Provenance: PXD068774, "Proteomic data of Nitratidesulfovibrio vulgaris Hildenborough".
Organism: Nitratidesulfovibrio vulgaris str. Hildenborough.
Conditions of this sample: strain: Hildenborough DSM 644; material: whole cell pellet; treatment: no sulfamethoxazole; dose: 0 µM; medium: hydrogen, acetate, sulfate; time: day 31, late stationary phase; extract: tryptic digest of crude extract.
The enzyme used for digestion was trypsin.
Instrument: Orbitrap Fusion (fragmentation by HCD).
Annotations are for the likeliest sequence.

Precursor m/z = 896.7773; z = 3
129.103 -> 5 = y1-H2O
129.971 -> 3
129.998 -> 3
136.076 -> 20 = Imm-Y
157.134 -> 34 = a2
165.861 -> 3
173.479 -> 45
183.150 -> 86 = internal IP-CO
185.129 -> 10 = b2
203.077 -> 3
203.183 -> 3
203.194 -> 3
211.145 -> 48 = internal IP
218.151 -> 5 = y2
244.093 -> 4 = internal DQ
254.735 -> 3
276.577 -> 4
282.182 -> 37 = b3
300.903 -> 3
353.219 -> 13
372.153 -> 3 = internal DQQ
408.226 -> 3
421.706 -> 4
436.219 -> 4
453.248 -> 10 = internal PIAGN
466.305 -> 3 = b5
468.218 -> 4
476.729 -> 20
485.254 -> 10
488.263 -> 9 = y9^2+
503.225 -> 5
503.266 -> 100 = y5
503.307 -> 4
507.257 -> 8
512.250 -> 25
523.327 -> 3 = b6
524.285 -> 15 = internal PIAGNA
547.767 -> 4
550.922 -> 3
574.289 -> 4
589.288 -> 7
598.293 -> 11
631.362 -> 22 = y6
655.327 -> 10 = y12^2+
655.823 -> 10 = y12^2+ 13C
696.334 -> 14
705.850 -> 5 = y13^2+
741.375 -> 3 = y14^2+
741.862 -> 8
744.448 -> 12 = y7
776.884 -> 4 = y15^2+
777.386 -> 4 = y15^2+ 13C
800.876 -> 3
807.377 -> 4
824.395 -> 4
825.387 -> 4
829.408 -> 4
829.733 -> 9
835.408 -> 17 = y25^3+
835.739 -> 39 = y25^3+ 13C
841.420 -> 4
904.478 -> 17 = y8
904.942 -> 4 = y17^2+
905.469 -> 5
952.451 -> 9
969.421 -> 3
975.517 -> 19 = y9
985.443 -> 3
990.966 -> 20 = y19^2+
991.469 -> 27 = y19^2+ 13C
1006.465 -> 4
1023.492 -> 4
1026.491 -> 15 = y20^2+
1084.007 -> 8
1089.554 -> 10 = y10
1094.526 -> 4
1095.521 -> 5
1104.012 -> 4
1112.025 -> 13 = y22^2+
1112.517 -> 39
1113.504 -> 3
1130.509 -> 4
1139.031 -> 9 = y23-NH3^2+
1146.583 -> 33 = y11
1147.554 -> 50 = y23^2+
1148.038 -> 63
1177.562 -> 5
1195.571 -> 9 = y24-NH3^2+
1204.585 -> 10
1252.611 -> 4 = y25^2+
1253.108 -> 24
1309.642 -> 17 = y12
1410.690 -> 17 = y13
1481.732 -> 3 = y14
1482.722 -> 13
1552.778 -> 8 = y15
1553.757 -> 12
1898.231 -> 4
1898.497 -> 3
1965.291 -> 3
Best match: AIPIAGNAGDQQAATYGNAC(+57.02)LKPGMAK (0.99)
PTMs: carbamidomethylation on C20
Chemical formula: C114H186N34O37S2
Calculated mass: 2687.3160 Da
Bond coverage: 20 of 26
Observed mass: 2687.310 Da